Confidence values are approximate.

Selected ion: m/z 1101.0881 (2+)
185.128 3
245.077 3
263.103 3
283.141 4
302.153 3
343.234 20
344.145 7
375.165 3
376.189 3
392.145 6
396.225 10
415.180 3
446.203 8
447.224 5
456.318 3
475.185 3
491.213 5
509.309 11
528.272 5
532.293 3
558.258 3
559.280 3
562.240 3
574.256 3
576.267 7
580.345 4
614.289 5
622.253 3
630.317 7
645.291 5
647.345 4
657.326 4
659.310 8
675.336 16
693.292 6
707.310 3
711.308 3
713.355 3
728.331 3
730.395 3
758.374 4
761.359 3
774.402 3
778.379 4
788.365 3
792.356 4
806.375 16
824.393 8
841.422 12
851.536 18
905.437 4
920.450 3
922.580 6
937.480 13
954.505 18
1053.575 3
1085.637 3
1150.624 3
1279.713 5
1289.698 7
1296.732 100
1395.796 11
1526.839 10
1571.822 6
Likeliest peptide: ALFDEVMVPNYAPANIIPVK (0.99)
Elemental formula: C103H161N23O28S; Theoretical neutral mass: 2200.1602 Da; Matched intensity: 67%; Bonds covered: 11 of 19; Neutral mass: 2200.162 Da; Order taken from the database: A1-L2, F3-D4, P9-N10, P13-I16, P18-K20
Peak assignments: b2 at 185.128, internal-DE at 245.077, internal-FD at 263.103, internal-PAN at 283.141, y3 at 343.234, internal-DEV at 344.145, internal-PNY at 375.165, internal-LFD at 376.189, internal-FDE at 392.145, internal-PANI at 396.225, internal-PNYA at 446.203, b4 at 447.224, y4 at 456.318, internal-DEVM at 475.185, internal-FDEV at 491.213, internal-PANII at 509.309, b5-H2O at 558.258, b5 at 576.267, internal-PNYAPA at 614.289, a6 at 647.345, b6-H2O at 657.326, b6 at 675.336, a7 at 778.379, b7-H2O at 788.365, b7 at 806.375, y8 at 851.536, b8 at 905.437, y9 at 922.580, y10 at 1085.637, y12-NH3 at 1279.713, y12 at 1296.732, y13 at 1395.796, y14 at 1526.839

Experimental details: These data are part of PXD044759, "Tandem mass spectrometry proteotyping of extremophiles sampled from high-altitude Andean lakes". The sample: organism: unclassified Chromatiaceae bacterium; strain: isolate SS13; material: cells. Proteins were subjected to digestion with trypsin. Mass spectrometer used: Q Exactive HF.